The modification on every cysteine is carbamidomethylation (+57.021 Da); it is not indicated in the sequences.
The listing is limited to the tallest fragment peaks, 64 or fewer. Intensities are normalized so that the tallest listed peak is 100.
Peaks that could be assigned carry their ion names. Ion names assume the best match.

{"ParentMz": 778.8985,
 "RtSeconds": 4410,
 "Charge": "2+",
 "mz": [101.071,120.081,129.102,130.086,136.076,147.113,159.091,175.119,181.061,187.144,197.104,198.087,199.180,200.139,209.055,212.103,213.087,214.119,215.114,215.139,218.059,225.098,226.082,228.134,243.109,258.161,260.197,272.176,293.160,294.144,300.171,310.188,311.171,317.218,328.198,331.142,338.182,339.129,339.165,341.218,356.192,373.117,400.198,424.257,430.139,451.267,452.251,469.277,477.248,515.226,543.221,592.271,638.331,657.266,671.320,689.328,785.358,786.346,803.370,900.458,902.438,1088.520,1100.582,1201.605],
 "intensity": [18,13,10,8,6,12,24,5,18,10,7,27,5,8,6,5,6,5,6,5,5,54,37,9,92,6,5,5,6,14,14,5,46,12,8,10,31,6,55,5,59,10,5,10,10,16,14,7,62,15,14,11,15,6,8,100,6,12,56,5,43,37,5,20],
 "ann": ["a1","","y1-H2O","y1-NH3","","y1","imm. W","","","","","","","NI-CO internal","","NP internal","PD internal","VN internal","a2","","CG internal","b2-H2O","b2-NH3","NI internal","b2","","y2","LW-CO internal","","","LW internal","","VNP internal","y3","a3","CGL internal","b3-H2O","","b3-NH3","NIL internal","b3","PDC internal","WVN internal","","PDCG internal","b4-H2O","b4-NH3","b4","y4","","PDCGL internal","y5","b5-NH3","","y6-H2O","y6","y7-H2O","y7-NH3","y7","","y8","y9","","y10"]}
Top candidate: QNILWVNPDCGLK
Confidence in the match: very strong, 99%
Modified residues: only the fixed ones
Precursor error: +0.5 ppm
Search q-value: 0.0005
Order not fixed by the main ion series: Q1-N2

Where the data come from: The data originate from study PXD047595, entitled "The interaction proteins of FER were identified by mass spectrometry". The origin of the sample is Arabidopsis thaliana. Recorded for this sample: genotype: FER-GFP transgenic; treatment: FER-GFP pull-down. The peptides come from proteins digested with trypsin. Spectra were recorded on Q Exactive Plus using HCD fragmentation.